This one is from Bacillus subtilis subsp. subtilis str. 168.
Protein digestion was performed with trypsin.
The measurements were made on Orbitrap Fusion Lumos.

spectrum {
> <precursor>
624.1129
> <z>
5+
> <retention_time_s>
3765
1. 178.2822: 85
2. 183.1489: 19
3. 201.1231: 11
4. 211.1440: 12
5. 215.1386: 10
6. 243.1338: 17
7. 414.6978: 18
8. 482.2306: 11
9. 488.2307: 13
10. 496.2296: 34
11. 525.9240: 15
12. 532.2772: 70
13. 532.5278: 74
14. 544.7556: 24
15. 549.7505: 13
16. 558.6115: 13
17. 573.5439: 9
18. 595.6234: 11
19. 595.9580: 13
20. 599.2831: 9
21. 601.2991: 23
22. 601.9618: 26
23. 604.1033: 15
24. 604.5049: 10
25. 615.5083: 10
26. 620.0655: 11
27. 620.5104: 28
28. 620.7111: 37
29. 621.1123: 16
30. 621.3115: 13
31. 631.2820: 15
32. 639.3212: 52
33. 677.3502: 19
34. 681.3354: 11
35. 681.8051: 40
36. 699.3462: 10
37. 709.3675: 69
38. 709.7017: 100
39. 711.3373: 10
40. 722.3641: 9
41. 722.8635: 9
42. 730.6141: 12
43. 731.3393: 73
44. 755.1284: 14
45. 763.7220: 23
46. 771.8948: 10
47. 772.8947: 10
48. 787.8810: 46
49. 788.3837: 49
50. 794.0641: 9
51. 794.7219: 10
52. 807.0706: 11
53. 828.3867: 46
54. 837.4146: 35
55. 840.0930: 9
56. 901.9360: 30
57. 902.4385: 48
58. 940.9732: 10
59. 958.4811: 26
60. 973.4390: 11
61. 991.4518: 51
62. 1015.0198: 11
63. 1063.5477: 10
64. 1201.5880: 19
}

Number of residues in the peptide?
Residue count: 25.

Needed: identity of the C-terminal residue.
Residue: arginine (R).

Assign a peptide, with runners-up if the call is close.
TPYHTVEYPLLEVIVTYHENEREER (secure, 99%)

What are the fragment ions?
int(PL-CO) 183.15
int(TV) 201.12
int(PL) 211.14
int(LE-CO) 215.14
int(LE) 243.13
b7++ 414.70
b8++ 496.23
b9++ 544.76
y8++ 549.75
y13+++ 558.61
b10++ 601.30
precursor-H2O^5 620.51
precursor-NH3^5 620.71
y9++ 631.28
y15+++ 639.32
b6-H2O 681.34
y10++ 681.81
b6 699.35
y17+++ 709.37
y17+++ M+1 709.70
b12++ 722.36
b12++ M+1 722.86
y11++ 731.34
y18+++ 763.72
b13++ 771.89
y12++ 787.88
y12++ M+1 788.38
b7 828.39
y13++ 837.41
y14++ 901.94
y14++ M+1 902.44
y15++ 958.48
b8-H2O 973.44
b8 991.45
y16++ 1015.02
y17++ 1063.55
b10 1201.59

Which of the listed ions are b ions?
b6, b7, b8, b9, b10, b12 and b13.

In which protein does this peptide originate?
NAD kinase 1 (ppnKA, O31612), residues 93 to 117.

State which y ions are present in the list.
y8, y9, y10, y11, y12, y13, y14, y15, y16, y17 and y18.

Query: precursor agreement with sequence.
A theoretical m/z of 624.1123 puts the error at +1.0 ppm.